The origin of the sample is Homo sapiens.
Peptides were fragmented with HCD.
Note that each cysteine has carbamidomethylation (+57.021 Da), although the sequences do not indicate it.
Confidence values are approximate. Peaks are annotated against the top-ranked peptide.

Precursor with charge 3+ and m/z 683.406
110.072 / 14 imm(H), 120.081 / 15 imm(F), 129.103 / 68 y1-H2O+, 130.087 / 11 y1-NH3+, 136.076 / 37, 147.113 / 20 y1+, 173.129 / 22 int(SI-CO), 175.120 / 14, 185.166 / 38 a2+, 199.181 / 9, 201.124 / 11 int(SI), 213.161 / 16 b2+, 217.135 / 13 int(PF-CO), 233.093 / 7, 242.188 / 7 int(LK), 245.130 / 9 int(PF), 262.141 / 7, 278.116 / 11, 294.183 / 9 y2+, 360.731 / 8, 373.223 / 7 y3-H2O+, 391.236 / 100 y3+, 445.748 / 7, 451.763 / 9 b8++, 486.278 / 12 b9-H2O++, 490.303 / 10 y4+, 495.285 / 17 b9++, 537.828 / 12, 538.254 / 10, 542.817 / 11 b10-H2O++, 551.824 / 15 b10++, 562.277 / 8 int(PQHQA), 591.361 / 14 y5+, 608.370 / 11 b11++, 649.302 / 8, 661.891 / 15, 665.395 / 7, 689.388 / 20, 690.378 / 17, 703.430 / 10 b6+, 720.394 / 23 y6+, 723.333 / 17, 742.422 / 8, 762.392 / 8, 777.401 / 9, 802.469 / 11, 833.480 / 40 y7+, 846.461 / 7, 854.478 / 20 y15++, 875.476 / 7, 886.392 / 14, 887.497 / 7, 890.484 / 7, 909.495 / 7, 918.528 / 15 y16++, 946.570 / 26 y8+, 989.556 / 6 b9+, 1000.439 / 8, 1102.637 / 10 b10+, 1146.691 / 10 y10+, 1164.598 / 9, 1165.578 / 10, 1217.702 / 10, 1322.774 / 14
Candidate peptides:
1) VLKPQHQASIILETVPFK - 99%
Chemical formula: C96H158N24O25
Calculated monoisotopic mass: 2047.1830 Da
Bond coverage: 13 of 17
Organism: Homo sapiens